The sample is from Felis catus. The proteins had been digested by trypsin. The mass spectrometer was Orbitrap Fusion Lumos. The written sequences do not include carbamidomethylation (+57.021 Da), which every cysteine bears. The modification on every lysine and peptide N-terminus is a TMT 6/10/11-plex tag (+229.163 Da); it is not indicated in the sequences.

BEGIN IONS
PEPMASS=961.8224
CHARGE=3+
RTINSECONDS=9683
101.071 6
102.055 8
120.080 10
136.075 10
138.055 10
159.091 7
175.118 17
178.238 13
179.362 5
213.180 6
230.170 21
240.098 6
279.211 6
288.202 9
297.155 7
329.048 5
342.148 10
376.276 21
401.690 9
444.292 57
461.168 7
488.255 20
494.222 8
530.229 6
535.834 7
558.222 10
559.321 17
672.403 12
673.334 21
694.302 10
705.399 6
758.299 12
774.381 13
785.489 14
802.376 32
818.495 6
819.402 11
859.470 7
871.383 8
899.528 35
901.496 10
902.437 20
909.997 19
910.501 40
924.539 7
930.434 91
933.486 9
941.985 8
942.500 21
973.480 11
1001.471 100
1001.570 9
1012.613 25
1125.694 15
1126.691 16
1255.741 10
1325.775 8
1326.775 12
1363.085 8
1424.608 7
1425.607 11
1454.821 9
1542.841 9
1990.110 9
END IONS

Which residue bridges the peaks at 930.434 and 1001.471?
That is a gap of 71.037, so it matches alanine (A) (residue mass 71.037).

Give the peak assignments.
m/z 175.12: y1 +R
m/z 288.20: y2 +L
m/z 444.29: y4 +GV
m/z 559.32: y5 +D
m/z 672.40: y6 +I
m/z 785.49: y7 +L
m/z 899.53: y8 +N
m/z 1012.61: y9 +I
m/z 1125.69: y10 +L
m/z 1325.78: y12 +AE
m/z 1454.82: y13 +E
m/z 488.26: b2 +EE
m/z 673.33: b4 +AN
m/z 802.38: b5 +E
m/z 930.43: b6 +Q
m/z 1001.47: b7 +A
m/z 933.49: y17-NH3²⁺
m/z 774.38: a5
m/z 902.44: a6
m/z 973.48: a7
m/z 297.16: internal QAP
m/z 342.15: internal PPM(ox)
m/z 461.17: internal PM(ox)SE
m/z 558.22: internal PPM(ox)SE
m/z 101.07: immonium Q
m/z 102.06: immonium E
m/z 230.17: tag ion
m/z 1126.69: y10 iso1
m/z 1326.78: y12 iso1

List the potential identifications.
- EEANEQAPPM(ox)SEAELINLIDGVLR 0.99

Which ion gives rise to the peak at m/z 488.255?
m/z 488.255 is labelled b2, which refers to the first 2 residues (EE), charge 1+.